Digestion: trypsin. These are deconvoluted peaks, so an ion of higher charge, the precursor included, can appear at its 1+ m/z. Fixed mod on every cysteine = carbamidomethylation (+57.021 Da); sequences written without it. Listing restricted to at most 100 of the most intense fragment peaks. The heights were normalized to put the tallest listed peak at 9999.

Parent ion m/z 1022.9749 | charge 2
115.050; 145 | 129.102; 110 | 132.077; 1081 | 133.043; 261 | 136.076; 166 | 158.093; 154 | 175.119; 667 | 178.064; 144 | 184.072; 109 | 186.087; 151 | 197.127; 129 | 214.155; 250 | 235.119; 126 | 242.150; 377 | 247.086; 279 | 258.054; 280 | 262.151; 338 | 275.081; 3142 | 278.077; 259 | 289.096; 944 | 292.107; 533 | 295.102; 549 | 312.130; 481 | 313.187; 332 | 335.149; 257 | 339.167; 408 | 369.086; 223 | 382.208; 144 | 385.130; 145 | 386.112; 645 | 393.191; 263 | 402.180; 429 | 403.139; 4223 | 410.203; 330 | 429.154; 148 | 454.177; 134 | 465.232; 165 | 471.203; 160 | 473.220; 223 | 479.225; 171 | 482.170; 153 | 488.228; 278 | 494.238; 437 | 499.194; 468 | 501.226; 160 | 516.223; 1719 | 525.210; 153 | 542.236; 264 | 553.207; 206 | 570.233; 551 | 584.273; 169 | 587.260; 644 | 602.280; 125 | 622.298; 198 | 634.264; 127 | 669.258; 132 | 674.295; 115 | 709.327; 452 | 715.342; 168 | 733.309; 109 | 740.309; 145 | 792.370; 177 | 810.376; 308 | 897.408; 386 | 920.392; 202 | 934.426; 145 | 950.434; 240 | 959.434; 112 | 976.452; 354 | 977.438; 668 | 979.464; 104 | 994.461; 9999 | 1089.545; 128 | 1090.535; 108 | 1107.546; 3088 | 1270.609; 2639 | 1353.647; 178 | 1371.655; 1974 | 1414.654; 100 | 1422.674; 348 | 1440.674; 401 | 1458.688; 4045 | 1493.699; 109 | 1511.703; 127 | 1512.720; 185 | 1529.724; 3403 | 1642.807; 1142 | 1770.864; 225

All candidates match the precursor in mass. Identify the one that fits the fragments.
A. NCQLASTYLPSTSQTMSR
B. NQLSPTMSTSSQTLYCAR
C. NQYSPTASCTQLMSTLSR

A fits best. The number of matched b and y ions is 21 for A, 1 for B and 2 for C.

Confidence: 0.99
Assigned peaks: 133.043 is C(cam) immonium, 136.076 is Y immonium, 158.093 is y1-NH3, 175.119 is y1, 214.155 is QL-CO internal, 242.150 is QL internal, 247.086 is a2, 258.054 is b2-NH3, 262.151 is y2, 275.081 is b2, 289.096 is CQ internal, 313.187 is QLA internal, 385.130 is b3-H2O, 386.112 is b3-NH3, 393.191 is y3, 402.180 is CQL internal, 403.139 is b3, 465.232 is STYL internal, 473.220 is CQLA internal, 488.228 is a4, 494.238 is y4, 499.194 is b4-NH3, 501.226 is PSTSQ internal, 516.223 is b4, 570.233 is b5-NH3, 587.260 is b5, 602.280 is PSTSQT internal, 622.298 is y5, 674.295 is b6, 709.327 is y6, 792.370 is y7-H2O, 810.376 is y7, 897.408 is y8, 920.392 is b8-H2O, 976.452 is y9-H2O, 977.438 is y9-NH3, 994.461 is y9, 1089.545 is y10-H2O, 1107.546 is y10, 1270.609 is y11, 1353.647 is y12-H2O, 1371.655 is y12, 1440.674 is y13-H2O, 1458.688 is y13, 1511.703 is y14-H2O, 1529.724 is y14, 1642.807 is y15, 1770.864 is y16